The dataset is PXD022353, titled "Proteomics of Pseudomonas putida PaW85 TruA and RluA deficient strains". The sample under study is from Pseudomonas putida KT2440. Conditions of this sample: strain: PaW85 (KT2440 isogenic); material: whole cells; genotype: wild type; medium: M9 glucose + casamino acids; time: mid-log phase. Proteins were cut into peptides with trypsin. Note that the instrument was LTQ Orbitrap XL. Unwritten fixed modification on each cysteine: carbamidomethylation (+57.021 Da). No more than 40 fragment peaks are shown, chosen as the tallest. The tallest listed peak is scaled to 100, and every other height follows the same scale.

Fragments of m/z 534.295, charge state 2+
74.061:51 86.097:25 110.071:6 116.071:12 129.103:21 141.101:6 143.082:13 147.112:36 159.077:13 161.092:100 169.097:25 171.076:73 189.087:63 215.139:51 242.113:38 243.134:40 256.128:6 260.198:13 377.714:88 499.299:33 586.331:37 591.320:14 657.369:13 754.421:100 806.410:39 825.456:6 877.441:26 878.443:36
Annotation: [(499.299, "y5"), (586.331, "y6"), (657.369, "y7"), (754.421, "y8"), (377.714, "y8^2"), (825.456, "y9"), (243.134, "b2"), (215.139, "a2"), (256.128, "internal PAS"), (86.097, "immonium L/I")]
First choice: ELAPASPVAGR, 99%
Intensity explained: 40%; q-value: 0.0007